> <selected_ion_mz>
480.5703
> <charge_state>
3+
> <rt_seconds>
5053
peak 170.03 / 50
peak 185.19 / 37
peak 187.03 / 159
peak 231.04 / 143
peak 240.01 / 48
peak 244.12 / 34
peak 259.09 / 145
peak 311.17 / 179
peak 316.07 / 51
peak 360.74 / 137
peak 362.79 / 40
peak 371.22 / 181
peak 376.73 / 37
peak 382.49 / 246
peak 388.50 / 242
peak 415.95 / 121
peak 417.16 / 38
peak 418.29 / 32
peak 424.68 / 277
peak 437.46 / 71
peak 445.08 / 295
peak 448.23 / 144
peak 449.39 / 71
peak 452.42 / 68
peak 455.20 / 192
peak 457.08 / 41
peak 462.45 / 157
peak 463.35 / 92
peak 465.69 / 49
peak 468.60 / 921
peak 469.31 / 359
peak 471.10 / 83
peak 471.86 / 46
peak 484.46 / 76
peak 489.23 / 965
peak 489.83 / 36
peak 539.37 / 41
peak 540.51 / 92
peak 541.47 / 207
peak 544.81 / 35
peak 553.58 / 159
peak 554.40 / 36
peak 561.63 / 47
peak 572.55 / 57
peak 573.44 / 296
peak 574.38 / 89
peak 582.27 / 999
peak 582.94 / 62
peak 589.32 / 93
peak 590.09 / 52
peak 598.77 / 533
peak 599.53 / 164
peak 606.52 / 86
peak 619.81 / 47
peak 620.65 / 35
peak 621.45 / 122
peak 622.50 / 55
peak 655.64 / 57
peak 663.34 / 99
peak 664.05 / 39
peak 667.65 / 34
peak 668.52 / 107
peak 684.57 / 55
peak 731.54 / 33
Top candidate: EFGEEQVHIWR(+10.01), probability 0.99
Elemental formula: C59[13C]6H92N14[15N]4O19 | Calculated mass: 1438.6869 Da | Precursor mass error: +1.5 ppm | From protein: 2,3-bisphosphoglycerate-dependent phosphoglycerate mutase (gpmA, A6QJQ5) | Residues: 104-114 | Taxon: Staphylococcus aureus | Measured neutral mass: 1438.689 Da
Fragment annotation: 185.19 = y1+, 259.09 = b2-H2O+, 311.17 = y4++, 360.74 = y5++ or b6++, 371.22 = y2+, 424.68 = y6++, 445.08 = b4-H2O+, 489.23 = y7++, 582.27 = y9++, 621.45 = y4+, 622.50 = y4+ isotope

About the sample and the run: organism=Staphylococcus aureus subsp. aureus str. Newman. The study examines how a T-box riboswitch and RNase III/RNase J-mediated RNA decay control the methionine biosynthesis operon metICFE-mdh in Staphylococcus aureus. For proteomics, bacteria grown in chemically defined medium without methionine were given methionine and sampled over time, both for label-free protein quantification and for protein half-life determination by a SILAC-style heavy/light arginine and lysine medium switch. Proteolysis: trypsin. Acquired with CID fragmentation. Fragment tolerance: 0.5 m/z.